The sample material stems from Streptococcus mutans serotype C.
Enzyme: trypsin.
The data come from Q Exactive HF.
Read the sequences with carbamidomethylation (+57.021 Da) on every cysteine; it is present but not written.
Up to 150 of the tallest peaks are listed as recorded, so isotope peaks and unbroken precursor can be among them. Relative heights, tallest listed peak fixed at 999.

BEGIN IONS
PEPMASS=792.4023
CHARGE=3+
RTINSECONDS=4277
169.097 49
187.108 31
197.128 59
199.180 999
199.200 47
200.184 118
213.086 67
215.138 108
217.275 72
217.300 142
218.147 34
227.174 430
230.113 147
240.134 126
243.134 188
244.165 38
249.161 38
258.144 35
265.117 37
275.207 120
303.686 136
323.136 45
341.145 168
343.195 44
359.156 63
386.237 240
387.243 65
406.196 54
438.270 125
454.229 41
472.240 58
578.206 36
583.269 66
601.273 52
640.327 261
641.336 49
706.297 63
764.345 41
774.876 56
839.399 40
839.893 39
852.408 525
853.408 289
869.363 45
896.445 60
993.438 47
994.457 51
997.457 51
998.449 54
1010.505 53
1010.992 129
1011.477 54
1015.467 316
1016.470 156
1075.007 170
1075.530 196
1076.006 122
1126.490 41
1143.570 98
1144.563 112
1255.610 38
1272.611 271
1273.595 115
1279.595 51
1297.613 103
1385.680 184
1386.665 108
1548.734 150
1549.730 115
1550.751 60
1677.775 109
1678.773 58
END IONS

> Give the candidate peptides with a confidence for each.
LLETQLEYIEKYPDSDYKK
Match confidence: 99%

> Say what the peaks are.
| m/z | ion |
|---|---|
| 275.207 | y2 |
| 438.270 | y3 |
| 640.327 | y5 |
| 852.408 | y7 |
| 1015.467 | y8 |
| 1143.570 | y9 |
| 1272.611 | y10 |
| 1385.680 | y11 |
| 1548.734 | y12 |
| 774.876 | y12^2 |
| 1677.775 | y13 |
| 839.399 | y13^2 |
| 1010.505 | y16^2 |
| 1075.007 | y17^2 |
| 227.174 | b2 |
| 997.457 | y8-H2O |
| 998.449 | y8-NH3 |
| 199.180 | a2 |
| 213.086 | int. PD |
| 215.138 | int. LE-CO |
| 230.113 | int. TQ |
| 240.134 | int. EK-H2O |
| 243.134 | int. LE |
| 258.144 | int. EK |
| 341.145 | int. ETQ-H2O |
| 343.195 | int. TQL |
| 359.156 | int. ETQ |
| 406.196 | int. LEY |
| 472.240 | int. LETQ |
| 578.206 | int. PDSDY |
| 706.297 | int. PDSDYK |
| 200.184 | a2+i |
| 641.336 | y5+i |
| 853.408 | y7+i |
| 1016.470 | y8+i |
| 1549.730 | y12+i |
| 1678.773 | y13+i |

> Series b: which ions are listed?
b2.

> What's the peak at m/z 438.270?
Ion: y3. m/z: 438.270. Corresponds to the last 3 residues (YKK), charge 1+.

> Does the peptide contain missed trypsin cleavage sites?
Count: 2. Location: after K11 and K18.

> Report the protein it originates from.
Glucosyltransferase (rgpE, Q840X0), residues 232 to 250; it is shared, with other genes numbering 2.